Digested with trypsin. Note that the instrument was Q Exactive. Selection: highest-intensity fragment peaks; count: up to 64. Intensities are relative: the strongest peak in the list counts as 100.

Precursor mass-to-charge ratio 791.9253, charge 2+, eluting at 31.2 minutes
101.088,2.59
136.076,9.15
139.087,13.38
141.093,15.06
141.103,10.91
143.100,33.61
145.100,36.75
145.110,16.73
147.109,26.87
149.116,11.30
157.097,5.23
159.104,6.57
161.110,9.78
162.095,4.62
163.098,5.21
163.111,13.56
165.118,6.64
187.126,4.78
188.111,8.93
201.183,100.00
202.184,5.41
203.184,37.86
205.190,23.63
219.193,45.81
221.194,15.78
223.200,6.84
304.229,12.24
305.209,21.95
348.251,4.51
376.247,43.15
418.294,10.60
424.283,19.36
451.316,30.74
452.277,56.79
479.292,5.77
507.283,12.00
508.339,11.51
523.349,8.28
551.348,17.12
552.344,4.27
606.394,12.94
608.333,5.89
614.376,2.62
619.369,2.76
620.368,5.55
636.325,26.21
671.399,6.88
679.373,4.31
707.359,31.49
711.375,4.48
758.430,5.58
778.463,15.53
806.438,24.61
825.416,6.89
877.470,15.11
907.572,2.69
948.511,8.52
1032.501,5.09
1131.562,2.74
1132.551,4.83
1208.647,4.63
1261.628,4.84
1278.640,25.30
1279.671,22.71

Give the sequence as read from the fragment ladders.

The precursor at m/z 791.9253, charge 2+, has a neutral mass of 1581.836 Da.

The y ions, taken from the C-terminus, build up from water plus a proton (19.018):
y1 451.316: +432.298 = K(+304.21)
y2 614.376: +163.060 = Y
y3 671.399: +57.023 = G
y4 758.430: +87.031 = S
y6 1032.501: +274.071 = a gap, perhaps C(+57.02) + N
y7 1131.562: +99.061 = V
Interval from the last y ion to the full peptide (MH+): 451.28 = F with the terminal +304.21

The b series goes from the N-terminus, and its starting value is a proton (1.007):
b1 452.277: +451.270 = F with the terminal +304.21
b2 551.348: +99.071 = V
b3 711.375: +160.027 = C(+57.02)
b4 825.416: +114.041 = N

The peptide matched here is [+304.2054]-FVC[+57.0215]NSGYK[+304.2054]; its mass is calculated as 1581.843 Da.

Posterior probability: 99%
Assignments: {"452.28": "b1", "451.32": "y1", "305.21": "whole tag", "424.28": "a1", "551.35": "b2", "136.08": "Imm-Y", "523.35": "a2", "825.42": "b4", "671.40": "y3", "758.43": "y4", "1032.50": "y6", "711.38": "b3", "1131.56": "y7", "614.38": "y2"}